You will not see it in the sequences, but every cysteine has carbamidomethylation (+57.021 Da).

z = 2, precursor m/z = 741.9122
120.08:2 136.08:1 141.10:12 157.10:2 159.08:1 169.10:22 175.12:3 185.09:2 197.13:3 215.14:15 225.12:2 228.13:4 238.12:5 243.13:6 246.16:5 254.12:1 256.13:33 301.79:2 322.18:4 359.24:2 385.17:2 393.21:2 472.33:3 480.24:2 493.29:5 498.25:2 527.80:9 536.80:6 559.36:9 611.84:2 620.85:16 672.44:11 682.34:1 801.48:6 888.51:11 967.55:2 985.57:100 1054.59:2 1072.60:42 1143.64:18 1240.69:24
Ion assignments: 175.12 = y1 | 246.16 = y2 | 359.24 = y3 | 472.33 = y4 | 559.36 = y5 | 672.44 = y6 | 801.48 = y7 | 888.51 = y8 | 985.57 = y9 | 493.29 = y9++ | 1072.60 = y10 | 536.80 = y10++ | 1143.64 = y11 | 1240.69 = y12 | 620.85 = y12++ | 243.13 = b2 | 498.25 = b5 | 682.34 = b7 | 967.55 = y9-H2O | 1054.59 = y10-H2O | 527.80 = y10-H2O++ | 611.84 = y12-H2O++ | 225.12 = b2-H2O | 322.18 = b3-H2O | 393.21 = b4-H2O | 480.24 = b5-H2O | 215.14 = a2 | 141.10 = int. PA-CO | 157.10 = int. SP-CO | 159.08 = int. AS | 169.10 = int. PA | 185.09 = int. SP | 238.12 = int. PAS-H2O | 256.13 = int. PAS
Leading candidate: ELPASPSELSLIAR
Confidence: 0.99
Other contenders: none
Modified residues: none; Elemental formula: C65H111N17O22; Calculated monoisotopic mass: 1481.8090 Da; Bonds covered: 12 of 13; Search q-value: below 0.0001; From protein: Diphosphomevalonate decarboxylase (SMACR_03607, A0A8S8ZZ78); Protein positions: 141-154; Species: Sordaria macrospora; Neutral mass: 1481.810 Da; Peptide ends: one end was not made by the enzyme; Order taken from the database: E1-L2

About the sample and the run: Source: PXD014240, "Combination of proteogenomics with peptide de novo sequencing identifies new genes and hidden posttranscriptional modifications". The sample was taken from Sordaria macrospora. Recorded for this sample: strain: R19027 (wild type); genotype: wild type; genome: PRJNA391581; material: mycelium; time: 7 days; medium: BMM liquid medium; method: trypsin digestion, pH 8. Protein digestion was performed with trypsin.